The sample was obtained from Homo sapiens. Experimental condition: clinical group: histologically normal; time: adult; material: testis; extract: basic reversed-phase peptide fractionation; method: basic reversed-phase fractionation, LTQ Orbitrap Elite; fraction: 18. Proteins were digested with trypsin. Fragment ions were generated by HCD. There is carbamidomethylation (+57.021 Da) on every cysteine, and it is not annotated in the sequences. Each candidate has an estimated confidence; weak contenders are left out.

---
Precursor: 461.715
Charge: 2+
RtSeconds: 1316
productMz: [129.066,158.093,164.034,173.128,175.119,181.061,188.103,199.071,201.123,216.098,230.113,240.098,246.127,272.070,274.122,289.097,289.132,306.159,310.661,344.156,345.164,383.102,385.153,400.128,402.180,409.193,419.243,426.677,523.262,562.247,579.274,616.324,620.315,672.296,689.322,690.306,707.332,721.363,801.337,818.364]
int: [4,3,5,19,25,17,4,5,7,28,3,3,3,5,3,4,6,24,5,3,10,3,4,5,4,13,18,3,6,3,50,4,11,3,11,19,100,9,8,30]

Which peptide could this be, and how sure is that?
SQQCLMR
ID confidence: confident, 99%
Next best: none found

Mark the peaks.
| m/z | ion |
|---|---|
| 158.093 | y1-NH3 |
| 175.119 | y1 |
| 188.103 | a2 |
| 199.071 | b2-NH3 |
| 216.098 | b2 |
| 246.127 | internal-CL-CO |
| 274.122 | internal-CL |
| 289.097 | internal-QC |
| 289.132 | y2-NH3 |
| 306.159 | y2 |
| 344.156 | b3 |
| 402.180 | internal-QCL |
| 419.243 | y3 |
| 562.247 | y4-NH3 |
| 579.274 | y4 |
| 690.306 | y5-NH3 |
| 707.332 | y5 |
| 818.364 | y6-NH3 |